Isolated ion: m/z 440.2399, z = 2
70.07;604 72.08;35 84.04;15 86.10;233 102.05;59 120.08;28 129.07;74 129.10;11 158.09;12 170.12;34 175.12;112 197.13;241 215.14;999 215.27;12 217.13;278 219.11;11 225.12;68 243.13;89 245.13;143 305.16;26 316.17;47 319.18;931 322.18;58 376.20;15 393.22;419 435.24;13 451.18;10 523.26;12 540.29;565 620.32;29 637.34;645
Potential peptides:
1. EIPFAFR (confidence 0.99)
Theoretical neutral mass: 878.4650 Da; Backbone bonds with an ion: 5 of 6; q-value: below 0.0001; Order not shown by the fragments: E1-I2
Peaks accounted for: 175.12 [y1 +R], 322.18 [y2 +F], 393.22 [y3 +A], 540.29 [y4 +F], 637.34 [y5 +P], 319.18 [y5(2+)], 243.13 [b2 +EI], 158.09 [y1-NH3], 305.16 [y2-NH3], 376.20 [y3-NH3], 620.32 [y5-NH3], 225.12 [b2-H2O], 102.05 [a1], 215.14 [a2], 217.13 [PF-CO internal], 219.11 [FA internal], 245.13 [PF internal], 316.17 [PFA internal], 70.07 [immonium P], 84.04 [immonium E-H2O], 86.10 [immonium L/I], 120.08 [immonium F]

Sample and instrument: The sample was taken from Nasonia vitripennis. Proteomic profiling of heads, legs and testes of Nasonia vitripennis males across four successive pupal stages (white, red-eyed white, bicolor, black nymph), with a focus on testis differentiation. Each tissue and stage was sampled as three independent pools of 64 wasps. Proteins were subjected to digestion with trypsin. The data come from Q Exactive HF.